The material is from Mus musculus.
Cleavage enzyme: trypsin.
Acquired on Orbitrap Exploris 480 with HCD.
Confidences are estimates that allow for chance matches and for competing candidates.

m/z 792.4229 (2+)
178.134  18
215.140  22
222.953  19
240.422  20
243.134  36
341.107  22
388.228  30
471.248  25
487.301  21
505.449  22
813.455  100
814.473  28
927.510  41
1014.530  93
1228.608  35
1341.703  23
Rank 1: LEIDVSNPQTVGVGR - 99%
Modified residues: none; Mass error: -0.1 ppm; Share of listed intensity explained: 77%; Bonds covered: 8 of 14; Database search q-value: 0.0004; Protein: Sorting nexin-3 (Snx3, O70492); Protein positions: 29-43; Species: Mus musculus; Termini: one end was not made by the enzyme; Residues the ladder does not order: L1-E2, P8-T10, G12-R15
Explained peaks:
215.140 → a2
243.134 → b2
388.228 → y4
471.248 → b4
487.301 → y5
813.455 → y8
927.510 → y9
1014.530 → y10
1228.608 → y12
1341.703 → y13